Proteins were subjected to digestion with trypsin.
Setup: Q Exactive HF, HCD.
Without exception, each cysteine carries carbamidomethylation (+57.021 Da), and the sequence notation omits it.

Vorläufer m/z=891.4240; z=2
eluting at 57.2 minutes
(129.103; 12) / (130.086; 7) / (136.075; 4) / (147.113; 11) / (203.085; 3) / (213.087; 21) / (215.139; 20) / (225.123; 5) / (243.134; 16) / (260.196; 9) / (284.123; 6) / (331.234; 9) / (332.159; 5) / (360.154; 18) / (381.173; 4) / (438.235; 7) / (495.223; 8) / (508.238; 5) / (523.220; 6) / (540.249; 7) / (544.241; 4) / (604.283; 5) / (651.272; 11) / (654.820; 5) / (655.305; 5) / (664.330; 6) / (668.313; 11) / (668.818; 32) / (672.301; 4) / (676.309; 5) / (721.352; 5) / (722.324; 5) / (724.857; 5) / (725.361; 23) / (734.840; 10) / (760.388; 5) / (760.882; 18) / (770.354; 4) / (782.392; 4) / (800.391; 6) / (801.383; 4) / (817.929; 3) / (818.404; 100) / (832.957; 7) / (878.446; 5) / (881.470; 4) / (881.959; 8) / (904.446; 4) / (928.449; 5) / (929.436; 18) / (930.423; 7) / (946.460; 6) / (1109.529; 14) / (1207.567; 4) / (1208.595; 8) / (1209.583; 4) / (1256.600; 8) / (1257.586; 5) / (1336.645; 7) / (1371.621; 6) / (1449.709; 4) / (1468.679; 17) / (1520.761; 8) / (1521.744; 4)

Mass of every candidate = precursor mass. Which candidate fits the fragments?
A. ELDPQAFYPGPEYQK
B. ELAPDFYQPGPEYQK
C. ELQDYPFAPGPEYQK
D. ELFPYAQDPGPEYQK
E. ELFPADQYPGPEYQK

Option B, ELAPDFYQPGPEYQK. Count of matched b and y ions: 8 for A, 13 for B, 7 for C, 7 for D and 9 for E.

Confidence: 0.99
Fragment annotation:
ion	m/z
y1-H2O	129.103
y1-NH3	130.086
imm(Y)	136.075
y1	147.113
int. PD	213.087
a2	215.139
b2-H2O	225.123
b2	243.134
int. APD	284.123
int. PDF	360.154
y3	438.235
b5-H2O	508.238
int. PDFY	523.220
int. PGPEY	544.241
b6-H2O	655.305
y5	664.330
int. PGPEYQ	672.301
y6	721.352
y12(2+)	734.840
y13(2+)	770.354
y7-H2O	800.391
y7-NH3	801.383
y7	818.404
y8-H2O	928.449
y8-NH3	929.436
y8	946.460
y9	1109.529
y10	1256.600
y11	1371.621
y12	1468.679